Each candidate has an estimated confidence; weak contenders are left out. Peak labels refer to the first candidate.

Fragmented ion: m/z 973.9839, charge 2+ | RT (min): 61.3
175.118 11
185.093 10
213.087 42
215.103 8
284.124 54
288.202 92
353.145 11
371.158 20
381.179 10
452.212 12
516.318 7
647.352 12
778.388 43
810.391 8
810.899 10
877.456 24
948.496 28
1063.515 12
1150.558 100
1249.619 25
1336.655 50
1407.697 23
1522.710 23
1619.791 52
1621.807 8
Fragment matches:
175.12 → y(1)+
185.09 → internal PD-CO
213.09 → internal PD
215.10 → b(2)+
284.12 → internal PDA
288.20 → y(2)+
371.16 → internal PDAS
516.32 → y(4)+
647.35 → y(5)+
778.39 → y(6)+
810.39 → y(15)++
810.90 → y(15)++ iso1
877.46 → y(7)+
948.50 → y(8)+
1063.52 → y(9)+
1150.56 → y(10)+
1249.62 → y(11)+
1336.66 → y(12)+
1407.70 → y(13)+
1522.71 → y(14)+
1619.79 → y(15)+
Proposed sequence: VDIPDASVSDAVMMLDLR
How sure: 0.99
Elemental formula: C82H139N21O29S2; Monoisotopic mass: 1945.9489 Da; Precursor mass error: +2.2 ppm; Intensity explained: 94%; Residues the ladder does not order: V1-D2, L15-D16

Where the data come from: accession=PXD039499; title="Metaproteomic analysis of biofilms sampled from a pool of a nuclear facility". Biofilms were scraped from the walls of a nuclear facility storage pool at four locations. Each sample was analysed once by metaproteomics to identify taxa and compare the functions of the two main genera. Sample conditions: organism: biofilm bacterial community (Sphingomonas, Caulobacter, Acidovorax); material: biofilm scraped from pool wall; setting: storage pool for radioactive materials in a nuclear facility. Proteins were subjected to digestion with trypsin. Analysis was carried out on Q Exactive HF.